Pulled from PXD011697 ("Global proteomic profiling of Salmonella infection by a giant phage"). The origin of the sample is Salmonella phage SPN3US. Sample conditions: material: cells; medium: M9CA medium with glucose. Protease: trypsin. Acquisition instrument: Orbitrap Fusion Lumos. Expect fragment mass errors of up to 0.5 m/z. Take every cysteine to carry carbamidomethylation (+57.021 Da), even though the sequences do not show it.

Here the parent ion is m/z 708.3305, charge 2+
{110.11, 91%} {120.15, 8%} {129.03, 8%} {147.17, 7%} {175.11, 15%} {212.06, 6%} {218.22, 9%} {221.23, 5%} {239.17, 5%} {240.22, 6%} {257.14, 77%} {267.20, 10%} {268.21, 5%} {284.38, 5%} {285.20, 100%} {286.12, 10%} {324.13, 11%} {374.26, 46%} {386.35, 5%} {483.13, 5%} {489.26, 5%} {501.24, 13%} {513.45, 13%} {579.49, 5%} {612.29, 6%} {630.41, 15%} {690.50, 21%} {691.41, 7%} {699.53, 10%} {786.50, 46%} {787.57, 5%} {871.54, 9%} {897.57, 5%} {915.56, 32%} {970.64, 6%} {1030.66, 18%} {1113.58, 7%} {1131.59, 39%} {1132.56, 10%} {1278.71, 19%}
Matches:
1. HFTDEPVTDAQR [80%]
2. HFTDEPISDAQR [20%]
More than one peptide fits the precursor and some of the fragments.
Observed mass: 1414.646 Da
Marked peaks for the leading candidate: 175.11 -> y(1) | 374.26 -> y(3) | 489.26 -> y(4) | 786.50 -> y(7) | 915.56 -> y(8) | 1030.66 -> y(9) | 1131.59 -> y(10) | 1278.71 -> y(11) | 285.20 -> b(2) | 386.35 -> b(3) | 501.24 -> b(4) | 630.41 -> b(5) | 897.57 -> y(8)-H2O | 267.20 -> b(2)-H2O | 483.13 -> b(4)-H2O | 612.29 -> b(5)-H2O | 257.14 -> a(2) | 699.53 -> parent-H2O 2+ | 120.15 -> immonium F | 787.57 -> y(7) isotope | 1132.56 -> y(10) isotope